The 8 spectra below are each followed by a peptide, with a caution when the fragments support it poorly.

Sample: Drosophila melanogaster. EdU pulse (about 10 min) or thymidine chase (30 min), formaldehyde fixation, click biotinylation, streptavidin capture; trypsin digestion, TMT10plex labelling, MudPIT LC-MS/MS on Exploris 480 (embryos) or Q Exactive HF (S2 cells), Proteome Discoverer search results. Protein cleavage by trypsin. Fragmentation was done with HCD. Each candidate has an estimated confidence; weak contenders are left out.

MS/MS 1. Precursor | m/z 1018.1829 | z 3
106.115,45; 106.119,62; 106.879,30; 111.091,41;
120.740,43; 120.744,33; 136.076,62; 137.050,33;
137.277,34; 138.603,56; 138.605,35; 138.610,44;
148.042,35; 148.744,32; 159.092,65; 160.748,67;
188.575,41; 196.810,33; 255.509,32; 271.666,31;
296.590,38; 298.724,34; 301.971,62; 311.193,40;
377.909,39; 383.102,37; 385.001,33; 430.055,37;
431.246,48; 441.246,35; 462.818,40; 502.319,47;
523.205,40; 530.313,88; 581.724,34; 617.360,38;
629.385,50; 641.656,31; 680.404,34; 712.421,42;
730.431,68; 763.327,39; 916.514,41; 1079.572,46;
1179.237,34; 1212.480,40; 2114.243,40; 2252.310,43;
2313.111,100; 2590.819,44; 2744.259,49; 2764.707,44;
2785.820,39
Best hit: [TMT6plex]-SNVVTWYLEQVADQIESEDELISR [90%]
Modifications: a TMT 6/10/11-plex tag on the N-terminus | Calculated mass: 3051.5240 Da | Cleavages seen: 7 of 23 | Protein: DNA replication licensing factor Mcm6 (Mcm6, Q9V461) | Neutral mass: 3051.527 Da
Ions assigned:
* 617.360 = y5
* 431.246 = b2
* 530.313 = b3
* 629.385 = b4
* 730.431 = b5
* 916.514 = b6
* 1079.572 = b7
* 712.421 = b5-H2O
* 502.319 = a3
* 136.076 = imm. Y
* 159.092 = imm. W

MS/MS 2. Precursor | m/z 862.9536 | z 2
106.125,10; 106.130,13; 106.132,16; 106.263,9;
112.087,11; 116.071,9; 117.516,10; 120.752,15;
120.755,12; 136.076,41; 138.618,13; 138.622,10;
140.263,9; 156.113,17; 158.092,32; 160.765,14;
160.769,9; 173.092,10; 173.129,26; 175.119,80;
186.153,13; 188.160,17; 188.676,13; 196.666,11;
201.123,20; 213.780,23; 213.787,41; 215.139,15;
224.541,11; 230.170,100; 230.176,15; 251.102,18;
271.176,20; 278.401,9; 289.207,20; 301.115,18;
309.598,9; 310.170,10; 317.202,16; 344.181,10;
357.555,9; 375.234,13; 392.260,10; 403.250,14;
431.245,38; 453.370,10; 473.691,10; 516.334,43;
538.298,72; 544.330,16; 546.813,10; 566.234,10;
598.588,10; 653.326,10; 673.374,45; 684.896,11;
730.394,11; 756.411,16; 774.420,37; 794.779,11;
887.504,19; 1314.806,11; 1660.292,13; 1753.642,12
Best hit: [TMT6plex]-SGGIETLANDYSLR [99%]
Modifications: a TMT 6/10/11-plex tag on the N-terminus | Calculated mass: 1723.8944 Da | Cleavages seen: 10 of 13 | Protein: Hsc70Cb, isoform G (Hsp110, M9MSL3) | Neutral mass: 1723.893 Da
Ions assigned:
* 175.119 = y1
* 375.234 = y3
* 538.298 = y4
* 653.326 = y5
* 317.202 = b1
* 431.245 = b3
* 544.330 = b4
* 673.374 = b5
* 774.420 = b6
* 887.504 = b7
* 158.092 = y1-NH3
* 271.176 = y2-NH3
* 756.411 = b6-H2O
* 289.207 = a1
* 403.250 = a3
* 516.334 = a4
* 301.115 = internal AND
* 344.181 = internal IET
* 112.087 = imm. R-NH3
* 136.076 = imm. Y
* 230.170 = tag ion

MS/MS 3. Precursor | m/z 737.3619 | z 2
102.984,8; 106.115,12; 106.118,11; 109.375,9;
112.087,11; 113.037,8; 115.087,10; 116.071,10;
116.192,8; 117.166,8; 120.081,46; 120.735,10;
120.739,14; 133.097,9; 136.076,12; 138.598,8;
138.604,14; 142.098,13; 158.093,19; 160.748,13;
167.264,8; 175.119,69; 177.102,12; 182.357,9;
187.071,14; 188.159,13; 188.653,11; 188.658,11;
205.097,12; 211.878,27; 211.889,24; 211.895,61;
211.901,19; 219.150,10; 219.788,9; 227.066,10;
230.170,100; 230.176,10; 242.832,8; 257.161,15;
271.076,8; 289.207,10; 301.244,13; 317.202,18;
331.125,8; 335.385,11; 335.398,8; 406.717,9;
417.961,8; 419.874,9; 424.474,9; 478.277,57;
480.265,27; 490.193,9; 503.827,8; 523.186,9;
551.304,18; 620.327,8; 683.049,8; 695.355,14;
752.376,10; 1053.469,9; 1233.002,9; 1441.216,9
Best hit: [TMT6plex]-SYASGGEDGFVR [99%]
Modifications: a TMT 6/10/11-plex tag on the N-terminus | Calculated mass: 1472.7099 Da | Cleavages seen: 8 of 11 | Protein: Eukaryotic translation initiation factor 3 subunit I (eIF3i, O02195) | Neutral mass: 1472.709 Da
Ions assigned:
* 175.119 = y1
* 478.277 = y4
* 317.202 = b1
* 480.265 = b2
* 551.304 = b3
* 695.355 = b5
* 752.376 = b6
* 1053.469 = b9
* 158.093 = y1-NH3
* 257.161 = y2-NH3
* 620.327 = b4-H2O
* 289.207 = a1
* 331.125 = internal SGGE
* 112.087 = imm. R-NH3
* 120.081 = imm. F
* 136.076 = imm. Y
* 230.170 = tag ion

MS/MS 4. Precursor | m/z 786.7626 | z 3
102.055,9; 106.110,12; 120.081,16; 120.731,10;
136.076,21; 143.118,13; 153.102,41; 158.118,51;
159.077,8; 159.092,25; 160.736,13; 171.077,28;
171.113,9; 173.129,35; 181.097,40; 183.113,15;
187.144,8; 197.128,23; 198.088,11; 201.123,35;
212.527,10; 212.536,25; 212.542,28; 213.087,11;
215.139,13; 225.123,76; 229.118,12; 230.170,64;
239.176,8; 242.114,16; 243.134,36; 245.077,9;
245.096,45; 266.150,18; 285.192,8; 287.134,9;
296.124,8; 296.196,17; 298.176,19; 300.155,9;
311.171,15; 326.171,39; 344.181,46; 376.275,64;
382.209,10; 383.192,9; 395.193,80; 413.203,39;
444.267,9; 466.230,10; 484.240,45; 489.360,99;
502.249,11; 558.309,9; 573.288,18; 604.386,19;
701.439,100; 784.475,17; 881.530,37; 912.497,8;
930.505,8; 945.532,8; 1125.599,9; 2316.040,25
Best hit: [Acetyl]-SLTSAAGIISLLDEPM[Oxidation]PDLK[TMT6plex] [90%]
Modifications: acetylation on the N-terminus, oxidation on M16 and a TMT 6/10/11-plex tag on K20 | Calculated mass: 2357.2603 Da | Cleavages seen: 9 of 19 | Protein: 26S proteasome non-ATPase regulatory subunit 1 (Rpn2, Q9V3P6) | Neutral mass: 2357.266 Da
Ions assigned:
* 376.275 = y1
* 489.360 = y2
* 604.386 = y3
* 701.439 = y4
* 945.532 = y6
* 243.134 = b2
* 344.181 = b3
* 502.249 = b5
* 573.288 = b6
* 784.475 = y5-CH4SO
* 881.530 = y6-CH4SO
* 1125.599 = y8-CH4SO
* 225.123 = b2-H2O
* 326.171 = b3-H2O
* 413.203 = b4-H2O
* 484.240 = b5-H2O
* 102.055 = a1
* 215.139 = a2
* 287.134 = internal SAAG
* 230.170 = tag ion

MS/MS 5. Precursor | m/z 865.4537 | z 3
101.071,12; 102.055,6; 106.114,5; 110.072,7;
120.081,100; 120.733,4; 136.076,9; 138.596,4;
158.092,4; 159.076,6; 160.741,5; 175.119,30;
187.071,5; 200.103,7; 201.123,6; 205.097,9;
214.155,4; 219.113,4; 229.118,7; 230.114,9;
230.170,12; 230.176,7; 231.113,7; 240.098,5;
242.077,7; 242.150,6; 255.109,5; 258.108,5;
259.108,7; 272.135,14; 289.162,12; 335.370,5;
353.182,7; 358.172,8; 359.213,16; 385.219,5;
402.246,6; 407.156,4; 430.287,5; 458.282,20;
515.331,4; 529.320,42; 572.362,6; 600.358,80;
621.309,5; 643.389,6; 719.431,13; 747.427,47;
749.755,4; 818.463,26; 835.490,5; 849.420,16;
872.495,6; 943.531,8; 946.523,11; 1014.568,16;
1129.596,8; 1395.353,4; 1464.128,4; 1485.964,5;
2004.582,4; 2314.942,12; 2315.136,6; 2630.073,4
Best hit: [TMT6plex]-EVAAFAQFGSDLDAATQQLLNR [99%]
Modifications: a TMT 6/10/11-plex tag on the N-terminus | Calculated mass: 2593.3339 Da | Cleavages seen: 16 of 21 | Protein: ATP synthase subunit alpha, mitochondrial (blw, P35381) | Neutral mass: 2593.339 Da
Ions assigned:
* 175.119 = y1
* 289.162 = y2
* 402.246 = y3
* 515.331 = y4
* 643.389 = y5
* 872.495 = y7
* 943.531 = y8
* 1014.568 = y9
* 1129.596 = y10
* 359.213 = b1
* 458.282 = b2
* 529.320 = b3
* 600.358 = b4
* 747.427 = b5
* 818.463 = b6
* 946.523 = b7
* 158.092 = y1-NH3
* 272.135 = y2-NH3
* 385.219 = y3-NH3
* 430.287 = a2
* 572.362 = a4
* 719.431 = a5
* 159.076 = internal DA-CO
* 187.071 = internal DA
* 200.103 = internal AQ
* 201.123 = internal DL-CO
* 205.097 = internal FG
* 214.155 = internal QL-CO
* 219.113 = internal AF
* 229.118 = internal DL
* 230.114 = internal TQ
* 242.150 = internal QL
* 258.108 = internal DAA
* 358.172 = internal TQQ
* 407.156 = internal FGSD
* 101.071 = imm. Q
* 102.055 = imm. E
* 120.081 = imm. F
* 230.170 = tag ion

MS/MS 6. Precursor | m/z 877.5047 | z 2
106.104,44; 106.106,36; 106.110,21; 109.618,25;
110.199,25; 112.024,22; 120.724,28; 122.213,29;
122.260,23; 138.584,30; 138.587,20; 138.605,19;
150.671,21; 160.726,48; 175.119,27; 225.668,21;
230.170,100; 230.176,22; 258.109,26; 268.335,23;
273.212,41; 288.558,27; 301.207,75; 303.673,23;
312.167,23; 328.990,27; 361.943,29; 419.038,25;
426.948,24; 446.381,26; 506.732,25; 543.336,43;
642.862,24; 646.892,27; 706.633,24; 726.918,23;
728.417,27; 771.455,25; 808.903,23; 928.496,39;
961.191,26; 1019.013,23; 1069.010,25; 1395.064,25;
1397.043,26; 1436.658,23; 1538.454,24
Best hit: [TMT6plex]-ALEQGAEIIVATPGR [90%]
Modifications: a TMT 6/10/11-plex tag on the N-terminus | Calculated mass: 1752.9937 Da | Cleavages seen: 5 of 14 | Protein: ATP-dependent RNA helicase DDX42 (DmRH27, Q9VTC1) | Neutral mass: 1752.995 Da
Ions assigned:
* 175.119 = y1
* 301.207 = b1
* 543.336 = b3
* 728.417 = b5
* 928.496 = b7
* 312.167 = y3-NH3
* 273.212 = a1
* 230.170 = tag ion

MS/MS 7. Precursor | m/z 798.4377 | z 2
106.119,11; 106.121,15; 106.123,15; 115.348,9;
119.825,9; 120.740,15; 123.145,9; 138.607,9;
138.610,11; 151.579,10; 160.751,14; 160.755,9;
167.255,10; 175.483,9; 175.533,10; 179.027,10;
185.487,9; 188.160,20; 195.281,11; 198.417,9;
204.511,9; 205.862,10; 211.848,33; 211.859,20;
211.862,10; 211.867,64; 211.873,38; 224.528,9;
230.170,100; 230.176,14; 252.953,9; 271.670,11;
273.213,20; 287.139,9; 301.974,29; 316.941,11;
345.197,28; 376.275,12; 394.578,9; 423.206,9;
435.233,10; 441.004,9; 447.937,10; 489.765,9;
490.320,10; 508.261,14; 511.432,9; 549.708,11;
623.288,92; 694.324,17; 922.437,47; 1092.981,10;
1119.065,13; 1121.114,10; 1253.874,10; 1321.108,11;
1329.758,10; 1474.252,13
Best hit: [TMT6plex]-DYDALDIANK[TMT6plex] [99%]
Modifications: a TMT 6/10/11-plex tag on the N-terminus and a TMT 6/10/11-plex tag on K10 | Calculated mass: 1594.8608 Da | Cleavages seen: 7 of 9 | Protein: IP17216p (RpL23a, A1A6X4) | Neutral mass: 1594.861 Da
Ions assigned:
* 376.275 = y1
* 490.320 = y2
* 345.197 = b1
* 508.261 = b2
* 623.288 = b3
* 694.324 = b4
* 922.437 = b6
* 230.170 = tag ion

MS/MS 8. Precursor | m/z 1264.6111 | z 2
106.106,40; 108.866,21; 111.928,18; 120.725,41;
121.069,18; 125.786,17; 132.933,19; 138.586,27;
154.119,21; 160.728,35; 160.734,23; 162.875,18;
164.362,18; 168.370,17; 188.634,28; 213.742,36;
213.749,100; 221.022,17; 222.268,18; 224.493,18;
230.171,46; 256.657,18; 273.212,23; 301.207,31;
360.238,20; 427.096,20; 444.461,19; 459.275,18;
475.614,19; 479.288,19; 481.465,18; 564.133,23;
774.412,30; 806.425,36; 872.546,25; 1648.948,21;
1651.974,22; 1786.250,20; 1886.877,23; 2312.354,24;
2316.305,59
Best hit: [TMT6plex]-ATGEAFVQFESQDDTEQALGR [60%]
Neutral mass: 2527.208 Da
Ions assigned:
* 774.412 = y7
* 301.207 = b1
* 459.275 = b3
* 806.425 = b6
* 273.212 = a1
* 230.171 = tag ion